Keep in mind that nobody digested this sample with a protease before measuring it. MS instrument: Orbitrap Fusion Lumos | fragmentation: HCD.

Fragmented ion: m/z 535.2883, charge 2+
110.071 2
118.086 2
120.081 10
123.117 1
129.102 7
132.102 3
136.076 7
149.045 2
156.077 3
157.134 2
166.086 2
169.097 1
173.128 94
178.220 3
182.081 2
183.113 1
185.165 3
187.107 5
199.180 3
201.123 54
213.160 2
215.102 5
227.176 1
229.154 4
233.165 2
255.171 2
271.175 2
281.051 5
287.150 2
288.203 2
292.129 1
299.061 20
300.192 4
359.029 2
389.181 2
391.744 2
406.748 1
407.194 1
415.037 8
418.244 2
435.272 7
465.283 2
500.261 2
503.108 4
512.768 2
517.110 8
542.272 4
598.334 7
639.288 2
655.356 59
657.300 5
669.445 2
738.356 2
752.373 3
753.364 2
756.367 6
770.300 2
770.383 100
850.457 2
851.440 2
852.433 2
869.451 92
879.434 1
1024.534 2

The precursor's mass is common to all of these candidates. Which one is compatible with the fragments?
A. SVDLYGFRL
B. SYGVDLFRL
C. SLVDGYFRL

SLVDGYFRL, listed as C. The b and y ions that match come to 5 for A, 4 for B and 9 for C.

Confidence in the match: confident
Fragment matches: [(120.081, "immonium F"), (132.102, "y1"), (136.076, "immonium Y"), (173.128, "a2"), (183.113, "b2-H2O"), (185.165, "int. LV-CO"), (187.107, "int. VD-CO"), (201.123, "b2"), (213.160, "int. LV"), (215.102, "int. VD"), (271.175, "y2-NH3"), (288.203, "y2"), (300.192, "b3"), (418.244, "y3-NH3"), (435.272, "y3"), (598.334, "y4"), (655.356, "y5"), (752.373, "y6-H2O"), (770.383, "y6"), (851.440, "y7-H2O"), (852.433, "y7-NH3"), (869.451, "y7")]